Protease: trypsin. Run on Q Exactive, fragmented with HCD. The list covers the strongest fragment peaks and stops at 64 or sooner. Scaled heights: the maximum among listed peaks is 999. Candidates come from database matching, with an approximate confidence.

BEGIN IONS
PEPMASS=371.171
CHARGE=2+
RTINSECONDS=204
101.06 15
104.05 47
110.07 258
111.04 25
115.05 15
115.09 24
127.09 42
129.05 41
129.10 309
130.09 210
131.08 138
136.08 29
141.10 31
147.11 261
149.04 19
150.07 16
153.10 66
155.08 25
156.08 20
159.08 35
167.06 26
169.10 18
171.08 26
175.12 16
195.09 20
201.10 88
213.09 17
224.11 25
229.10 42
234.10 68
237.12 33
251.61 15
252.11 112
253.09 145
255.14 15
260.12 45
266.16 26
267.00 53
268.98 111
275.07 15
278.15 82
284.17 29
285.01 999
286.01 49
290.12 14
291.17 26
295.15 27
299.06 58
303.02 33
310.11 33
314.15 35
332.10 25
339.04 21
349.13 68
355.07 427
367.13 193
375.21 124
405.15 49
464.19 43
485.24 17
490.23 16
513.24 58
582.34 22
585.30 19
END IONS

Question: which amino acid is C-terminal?
It is lysine (K).

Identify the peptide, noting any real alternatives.
GGHDPMK
Confidence: confident, 98%

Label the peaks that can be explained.
immonium M 104.05, immonium H 110.07, b2 115.05, y1-H2O 129.10, y1-NH3 130.09, y1 147.11, a3 224.11, b3-H2O 234.10, b3 252.11, y2 278.15, int(GHD) 310.11, y5(2+) 314.15, b4-H2O 349.13, b4 367.13, y3 375.21, b5 464.19, y4 490.23

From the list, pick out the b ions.
b2, b3, b4 and b5.